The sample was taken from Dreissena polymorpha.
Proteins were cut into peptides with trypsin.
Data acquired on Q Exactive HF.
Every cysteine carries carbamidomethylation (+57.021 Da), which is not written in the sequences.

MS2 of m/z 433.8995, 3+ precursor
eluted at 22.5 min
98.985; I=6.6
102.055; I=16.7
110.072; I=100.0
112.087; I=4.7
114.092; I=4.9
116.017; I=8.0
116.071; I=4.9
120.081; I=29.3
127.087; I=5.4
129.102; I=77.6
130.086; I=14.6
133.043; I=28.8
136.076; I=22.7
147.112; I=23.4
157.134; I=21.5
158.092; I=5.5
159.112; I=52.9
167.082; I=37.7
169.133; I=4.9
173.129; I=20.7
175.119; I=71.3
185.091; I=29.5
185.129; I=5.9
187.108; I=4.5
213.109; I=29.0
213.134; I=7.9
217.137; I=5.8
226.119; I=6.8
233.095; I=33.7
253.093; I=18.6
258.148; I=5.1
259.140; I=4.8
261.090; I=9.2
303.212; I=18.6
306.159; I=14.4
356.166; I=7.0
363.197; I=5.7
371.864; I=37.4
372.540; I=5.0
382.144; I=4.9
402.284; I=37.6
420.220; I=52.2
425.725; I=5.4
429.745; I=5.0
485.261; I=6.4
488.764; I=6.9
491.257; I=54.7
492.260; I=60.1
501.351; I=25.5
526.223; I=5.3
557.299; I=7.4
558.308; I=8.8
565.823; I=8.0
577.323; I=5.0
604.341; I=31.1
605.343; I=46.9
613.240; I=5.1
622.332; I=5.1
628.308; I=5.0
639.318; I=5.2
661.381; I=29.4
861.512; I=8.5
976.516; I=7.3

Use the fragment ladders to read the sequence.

With a charge of 3+, the precursor at m/z 433.8995 amounts to 1298.677 Da as a neutral molecule.

The y ions, taken from the C-terminus, build up from water plus a proton (19.018):
y1 175.119: +156.101 = R
y2 303.212: +128.093 = K
y3 402.284: +99.072 = V
y4 501.351: +99.067 = V
y5 661.381: +160.030 = C(+57.02)
y7 861.512: +200.131 = tentatively L/I + S, or T + V, order unknown
From the last y ion up to MH+: 438.17 = an unread stretch

b series, reading in from the N-terminus, initial value a proton (1.007):
b2 187.108: +186.101 = tentatively S + V, order unknown
b ion 526.223: +339.115 = an unread stretch
b ion 639.318: +113.095 = L/I

Given the precursor mass, the b ion at 187.108 and the y ion at 861.512 break bonds that are 252.07 apart: tentatively D + H, order unknown
Given the precursor mass, the b ion at 526.223 and the y ion at 861.512 break bonds that are 87.04 apart: S

What the steps support is <186.101><252.07>SLCVVKR; they leave the rest open. L = Leu or Ile.

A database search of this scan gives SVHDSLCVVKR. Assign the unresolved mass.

SV weighs 186.100, for the gap of 186.101.
HD weighs 252.086, for the gap of 252.07.
The whole peptide comes to 1298.677 Da, against 1298.677 measured.

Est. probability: 99%
Fragment matches: 110.072 immonium H; 112.087 immonium R-NH3; 133.043 immonium C(cam); 158.092 y1-NH3; 159.112 a2; 175.119 y1; 187.108 b2; 303.212 y2; 306.159 b3-H2O; 371.864 y9³⁺; 402.284 y3; 488.764 y8²⁺; 501.351 y4; 526.223 b5; 557.299 y9²⁺; 639.318 b6; 661.381 y5; 861.512 y7; 976.516 y8